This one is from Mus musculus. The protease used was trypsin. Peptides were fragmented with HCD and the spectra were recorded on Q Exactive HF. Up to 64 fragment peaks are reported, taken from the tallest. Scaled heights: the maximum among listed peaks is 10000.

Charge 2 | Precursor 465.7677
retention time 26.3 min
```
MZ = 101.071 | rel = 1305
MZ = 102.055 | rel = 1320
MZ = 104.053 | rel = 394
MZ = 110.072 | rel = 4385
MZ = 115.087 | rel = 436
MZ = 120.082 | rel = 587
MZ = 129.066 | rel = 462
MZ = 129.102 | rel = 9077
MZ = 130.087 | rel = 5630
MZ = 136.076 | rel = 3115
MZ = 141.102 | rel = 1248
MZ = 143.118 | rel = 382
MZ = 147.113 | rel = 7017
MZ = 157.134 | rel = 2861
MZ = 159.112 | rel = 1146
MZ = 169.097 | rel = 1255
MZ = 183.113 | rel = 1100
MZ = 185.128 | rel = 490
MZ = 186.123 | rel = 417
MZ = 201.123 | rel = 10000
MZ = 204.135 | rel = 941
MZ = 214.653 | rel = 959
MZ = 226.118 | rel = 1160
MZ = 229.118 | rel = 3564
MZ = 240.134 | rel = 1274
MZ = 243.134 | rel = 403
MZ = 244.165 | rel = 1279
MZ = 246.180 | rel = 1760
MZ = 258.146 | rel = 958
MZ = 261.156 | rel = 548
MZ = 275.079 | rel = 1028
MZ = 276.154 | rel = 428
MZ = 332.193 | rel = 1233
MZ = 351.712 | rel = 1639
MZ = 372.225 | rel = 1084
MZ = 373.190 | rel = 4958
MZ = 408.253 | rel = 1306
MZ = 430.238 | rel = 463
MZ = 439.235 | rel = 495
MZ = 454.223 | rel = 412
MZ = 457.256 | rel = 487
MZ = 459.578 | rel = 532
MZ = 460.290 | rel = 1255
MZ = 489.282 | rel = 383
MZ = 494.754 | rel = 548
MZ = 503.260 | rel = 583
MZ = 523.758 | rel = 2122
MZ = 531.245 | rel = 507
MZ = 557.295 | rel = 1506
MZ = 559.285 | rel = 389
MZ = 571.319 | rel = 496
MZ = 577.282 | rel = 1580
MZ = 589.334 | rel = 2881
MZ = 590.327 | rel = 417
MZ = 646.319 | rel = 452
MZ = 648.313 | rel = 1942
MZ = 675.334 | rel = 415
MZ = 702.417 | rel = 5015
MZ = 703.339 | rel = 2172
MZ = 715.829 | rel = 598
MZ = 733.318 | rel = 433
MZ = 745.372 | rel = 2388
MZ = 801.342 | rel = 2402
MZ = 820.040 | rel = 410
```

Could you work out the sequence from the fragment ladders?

For precursor m/z 465.7677 and charge 2+: neutral mass 929.521 Da.

Series: y; read from: C-terminus; start: water plus a proton (19.018):
y1 147.113: +128.095 = K
y2 261.156: +114.043 = N
y3 332.193: +71.037 = A
y4 460.290: +128.097 = K
y5 589.334: +129.044 = E
y6 702.417: +113.083 = L/I
Interval from the last y ion to the full peptide (MH+): 228.11 = possibly D + L/I, or E + V, or M + P

Result: [228.11]LEKANK, incomplete where a mass is shown. L stands for leucine or isoleucine, which have the same mass.

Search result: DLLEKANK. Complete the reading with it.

228.11: DL, 228.111 by calculation
The peptide's calculated mass is 929.518 Da.

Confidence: 99%
Annotated peaks:
imm(E)	102.055
y1-H2O	129.102
y1-NH3	130.087
y1	147.113
a2	201.123
b2	229.118
y2	261.156
y3	332.193
y6²⁺	351.712
y7²⁺	408.253
precursor-NH3²⁺	457.256
y4	460.290
y5-H2O	571.319
y5	589.334
y6	702.417